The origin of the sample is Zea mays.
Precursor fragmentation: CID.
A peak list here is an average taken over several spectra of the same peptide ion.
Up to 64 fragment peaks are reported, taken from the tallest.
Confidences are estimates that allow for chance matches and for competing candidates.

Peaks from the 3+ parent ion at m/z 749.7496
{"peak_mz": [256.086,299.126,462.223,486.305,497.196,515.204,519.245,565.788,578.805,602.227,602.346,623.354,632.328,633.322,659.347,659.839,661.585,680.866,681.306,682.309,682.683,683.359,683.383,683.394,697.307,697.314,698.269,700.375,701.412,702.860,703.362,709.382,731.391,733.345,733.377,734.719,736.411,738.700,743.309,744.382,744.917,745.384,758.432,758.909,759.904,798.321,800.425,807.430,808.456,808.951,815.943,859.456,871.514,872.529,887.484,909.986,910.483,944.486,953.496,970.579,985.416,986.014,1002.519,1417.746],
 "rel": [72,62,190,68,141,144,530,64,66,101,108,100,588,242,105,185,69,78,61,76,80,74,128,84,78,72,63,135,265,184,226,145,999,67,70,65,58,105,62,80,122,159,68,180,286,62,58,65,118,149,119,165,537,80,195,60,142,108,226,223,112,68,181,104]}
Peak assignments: {"462.223": "y4", "519.245": "y5", "632.328": "y6", "731.391": "y7", "887.484": "y9", "1002.519": "y10", "565.788": "y11++", "745.384": "y14++", "602.346": "b6", "701.412": "b7", "758.432": "b8", "871.514": "b9", "970.579": "b10", "623.354": "b12++", "680.866": "b13++", "1417.746": "b14", "709.382": "b14++", "758.909": "b15++", "808.456": "b16++", "683.394": "b7-H2O", "700.375": "b14-H2O++", "633.322": "y6 isotope", "808.951": "b16++ isotope", "872.529": "b9 isotope"}
Sequence: KTGTTIVGLVFQDGVVLGADTR
Conf.: confident, 99%
Runners-up: none close
Modified residues: none
Formula: C99H167N27O32
Share of listed intensity explained: 57%
Bond coverage: 13 of 21
Order not shown by the fragments: K1-I6, A19-R22